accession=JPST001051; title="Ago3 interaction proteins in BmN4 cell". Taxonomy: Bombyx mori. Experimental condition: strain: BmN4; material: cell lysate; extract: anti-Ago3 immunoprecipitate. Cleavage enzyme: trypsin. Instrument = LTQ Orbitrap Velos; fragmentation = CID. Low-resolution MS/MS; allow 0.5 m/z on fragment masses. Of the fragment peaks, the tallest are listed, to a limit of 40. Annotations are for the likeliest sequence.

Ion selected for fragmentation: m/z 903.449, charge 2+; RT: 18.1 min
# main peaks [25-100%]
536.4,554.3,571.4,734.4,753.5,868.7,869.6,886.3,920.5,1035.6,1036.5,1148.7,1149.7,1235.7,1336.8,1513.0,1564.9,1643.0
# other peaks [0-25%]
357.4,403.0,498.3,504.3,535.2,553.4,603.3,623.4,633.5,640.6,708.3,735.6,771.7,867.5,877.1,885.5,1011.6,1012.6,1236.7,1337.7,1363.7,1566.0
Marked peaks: 357.4 (b3), 504.3 (y4), 553.4 (b5-H2O), 554.3 (b5-NH3), 571.4 (b5), 633.5 (y5), 640.6 (b6-H2O), 734.4 (y6), 735.6 (y6 isotope), 753.5 (b7-H2O), 771.7 (b7), 868.7 (b8-H2O), 920.5 (y7), 1035.6 (y8), 1036.5 (y8 isotope), 1148.7 (y9), 1149.7 (y9 isotope), 1235.7 (y10), 1236.7 (y10 isotope), 1336.8 (y11), 1337.7 (y11 isotope), 1513.0 (b13-H2O), 1564.9 (y13), 1566.0 (y13 isotope), 1643.0 (b14-NH3)
Candidate peptides:
- QLDLTSLDWTEEVEK [firm]
Chemical formula: C79H124N18O30 | Monoisotopic mass: 1804.8731 Da | Explained intensity: 78% | Bonds covered: 10 of 14 | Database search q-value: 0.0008